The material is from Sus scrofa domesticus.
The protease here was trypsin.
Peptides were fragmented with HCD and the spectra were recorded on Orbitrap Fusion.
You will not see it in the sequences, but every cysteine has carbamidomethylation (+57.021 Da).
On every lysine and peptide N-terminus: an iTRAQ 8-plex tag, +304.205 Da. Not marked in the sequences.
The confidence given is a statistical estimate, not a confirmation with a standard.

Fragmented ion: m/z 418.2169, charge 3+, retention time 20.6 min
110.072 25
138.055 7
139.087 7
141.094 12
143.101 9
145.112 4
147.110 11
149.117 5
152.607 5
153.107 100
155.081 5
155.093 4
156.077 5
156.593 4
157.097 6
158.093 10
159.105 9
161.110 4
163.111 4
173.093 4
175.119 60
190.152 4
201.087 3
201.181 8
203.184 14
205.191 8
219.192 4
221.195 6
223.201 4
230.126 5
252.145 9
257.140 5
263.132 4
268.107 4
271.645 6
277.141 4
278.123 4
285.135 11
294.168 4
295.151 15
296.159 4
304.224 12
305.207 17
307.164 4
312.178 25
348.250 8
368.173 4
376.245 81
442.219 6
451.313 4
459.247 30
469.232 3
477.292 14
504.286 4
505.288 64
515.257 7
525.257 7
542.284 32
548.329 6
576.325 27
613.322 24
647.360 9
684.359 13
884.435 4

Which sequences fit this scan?
AEAAM[+15.9949]FHR (prob. 99%)

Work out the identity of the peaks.
110.072 (imm. H), 156.593 (y2++), 158.093 (y1-NH3), 173.093 (internal EA-CO), 175.119 (y1), 201.087 (internal EA), 230.126 (y3++), 257.140 (internal FH-CO), 285.135 (internal FH), 294.168 (y2-H2O), 295.151 (y2-NH3), 312.178 (y2), 348.250 (a1), 376.245 (b1), 442.219 (y3-NH3), 459.247 (y3), 477.292 (a2), 505.288 (b2), 542.284 (y4-CH4SO), 548.329 (a3), 576.325 (b3), 613.322 (y5-CH4SO), 647.360 (b4), 684.359 (y6-CH4SO)

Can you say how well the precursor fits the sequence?
With a calculated m/z of 418.2185, the error comes to -3.8 ppm.

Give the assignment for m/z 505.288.
m/z 505.288 corresponds to b2, i.e. the first 2 residues (AE), charge 1+.